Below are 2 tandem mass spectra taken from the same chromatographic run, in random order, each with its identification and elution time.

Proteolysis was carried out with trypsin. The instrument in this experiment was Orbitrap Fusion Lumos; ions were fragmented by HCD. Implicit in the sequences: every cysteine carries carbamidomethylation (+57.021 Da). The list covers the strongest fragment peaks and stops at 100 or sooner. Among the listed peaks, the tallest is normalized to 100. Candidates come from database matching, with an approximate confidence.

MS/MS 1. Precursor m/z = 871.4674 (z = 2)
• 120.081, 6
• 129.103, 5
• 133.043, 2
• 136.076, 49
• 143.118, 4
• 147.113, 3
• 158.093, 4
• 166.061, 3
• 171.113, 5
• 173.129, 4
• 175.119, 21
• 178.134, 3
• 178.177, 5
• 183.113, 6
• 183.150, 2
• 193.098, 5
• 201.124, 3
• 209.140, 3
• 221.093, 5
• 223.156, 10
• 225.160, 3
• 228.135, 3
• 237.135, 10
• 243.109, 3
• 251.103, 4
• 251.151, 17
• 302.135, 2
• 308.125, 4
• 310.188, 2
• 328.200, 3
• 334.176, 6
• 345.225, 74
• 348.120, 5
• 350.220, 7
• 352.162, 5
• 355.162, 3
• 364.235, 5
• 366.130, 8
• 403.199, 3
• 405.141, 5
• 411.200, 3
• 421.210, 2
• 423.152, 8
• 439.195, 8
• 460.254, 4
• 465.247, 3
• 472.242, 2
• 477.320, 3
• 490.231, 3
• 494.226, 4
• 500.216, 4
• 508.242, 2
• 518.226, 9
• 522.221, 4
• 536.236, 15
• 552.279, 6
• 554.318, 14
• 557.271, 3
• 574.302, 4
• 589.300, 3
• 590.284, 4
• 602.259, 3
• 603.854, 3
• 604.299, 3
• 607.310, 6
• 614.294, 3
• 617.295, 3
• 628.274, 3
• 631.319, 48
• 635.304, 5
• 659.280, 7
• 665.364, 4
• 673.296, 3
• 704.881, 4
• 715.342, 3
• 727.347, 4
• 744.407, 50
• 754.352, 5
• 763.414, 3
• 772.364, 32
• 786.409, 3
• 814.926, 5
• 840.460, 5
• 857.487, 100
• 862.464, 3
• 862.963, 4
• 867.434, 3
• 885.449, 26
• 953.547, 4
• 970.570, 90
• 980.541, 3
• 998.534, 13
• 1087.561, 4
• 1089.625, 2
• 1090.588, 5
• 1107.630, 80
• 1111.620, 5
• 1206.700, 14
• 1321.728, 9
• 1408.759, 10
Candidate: LGYSDVHLLLGNDGLR (0.99)
Peak annotations: 136.076 imm Y, 143.118 a2, 158.093 y1-NH3, 171.113 b2, 175.119 y1, 193.098 internal GY-CO, 209.140 internal VH-CO, 221.093 internal GY, 223.156 internal HL-CO, 237.135 internal VH, 251.103 internal YS, 251.151 internal HL, 302.135 internal SDV, 308.125 internal GYS, 328.200 y3-NH3, 334.176 b3, 345.225 y3, 348.120 internal YSD-H2O, 350.220 internal VHL, 352.162 internal DVH, 364.235 internal HLL, 366.130 internal YSD, 403.199 b4-H2O, 421.210 b4, 423.152 internal GYSD, 439.195 internal SDVH, 460.254 y4, 465.247 internal DVHL, 477.320 internal HLLL, 508.242 a5, 518.226 b5-H2O, 536.236 b5, 554.318 y10^2, 557.271 y5-NH3, 574.302 y5, 603.854 y11^2, 607.310 a6, 614.294 y6-NH3, 617.295 b6-H2O, 631.319 y6, 635.304 b6, 704.881 y13^2, 744.407 y7, 754.352 b7-H2O, 772.364 b7, 786.409 y14^2, 814.926 y15^2, 840.460 y8-NH3, 857.487 y8, 862.464 p-H2O^2, 862.963 p-NH3^2, 867.434 b8-H2O, 885.449 b8, 953.547 y9-NH3, 970.570 y9, 998.534 b9, 1089.625 y10-H2O, 1107.630 y10, 1111.620 b10, 1206.700 y11, 1321.728 y12, 1408.759 y13
RT (min): 75.8

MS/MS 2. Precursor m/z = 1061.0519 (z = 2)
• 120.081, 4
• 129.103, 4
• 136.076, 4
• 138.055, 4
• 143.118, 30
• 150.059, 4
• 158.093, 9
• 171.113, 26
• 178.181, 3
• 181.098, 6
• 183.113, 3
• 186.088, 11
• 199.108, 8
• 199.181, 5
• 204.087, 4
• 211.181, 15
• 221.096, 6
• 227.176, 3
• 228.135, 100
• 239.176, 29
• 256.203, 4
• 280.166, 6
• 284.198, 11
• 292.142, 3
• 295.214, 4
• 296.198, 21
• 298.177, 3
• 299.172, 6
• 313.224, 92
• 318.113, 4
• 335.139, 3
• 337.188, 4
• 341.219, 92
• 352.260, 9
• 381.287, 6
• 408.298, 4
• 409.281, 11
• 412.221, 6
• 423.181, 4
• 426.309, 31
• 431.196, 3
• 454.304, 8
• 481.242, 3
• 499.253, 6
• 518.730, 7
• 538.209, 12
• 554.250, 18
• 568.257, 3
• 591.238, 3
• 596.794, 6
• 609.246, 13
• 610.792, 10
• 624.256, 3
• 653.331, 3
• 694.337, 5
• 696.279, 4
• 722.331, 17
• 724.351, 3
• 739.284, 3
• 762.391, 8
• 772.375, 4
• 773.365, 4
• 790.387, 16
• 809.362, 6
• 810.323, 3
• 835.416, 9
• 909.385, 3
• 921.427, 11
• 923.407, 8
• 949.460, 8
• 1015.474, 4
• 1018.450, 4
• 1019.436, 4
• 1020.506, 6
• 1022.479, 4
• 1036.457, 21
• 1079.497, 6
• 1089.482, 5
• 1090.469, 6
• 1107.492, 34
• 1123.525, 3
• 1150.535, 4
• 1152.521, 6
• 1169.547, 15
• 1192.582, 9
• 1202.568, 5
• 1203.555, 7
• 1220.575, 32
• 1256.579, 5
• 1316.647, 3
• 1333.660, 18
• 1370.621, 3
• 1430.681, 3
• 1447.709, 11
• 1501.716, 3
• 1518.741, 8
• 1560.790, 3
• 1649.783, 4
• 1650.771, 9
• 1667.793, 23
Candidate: GIGLIPTVNSPGHMDAILNAM (0.99)
Peak annotations: 143.118 a2, 150.059 y1, 171.113 b2, 221.096 y2, 228.135 b3, 280.166 internal PTV-H2O, 284.198 internal IGL, 292.142 internal PGH, 298.177 internal PTV, 299.172 internal LNA, 313.224 a4, 318.113 y3-NH3, 335.139 y3, 341.219 b4, 412.221 internal PTVN, 423.181 internal PGHM, 426.309 a5, 431.196 y4-NH3, 454.304 b5, 499.253 internal PTVNS, 538.209 internal PGHMD, 609.246 internal PGHMDA, 1015.474 y9, 1152.521 y11-NH3, 1169.547 y11, 1256.579 y12, 1370.621 y13, 1560.790 b16, 1649.783 y16-H2O, 1650.771 y16-NH3, 1667.793 y16
RT (min): 92.2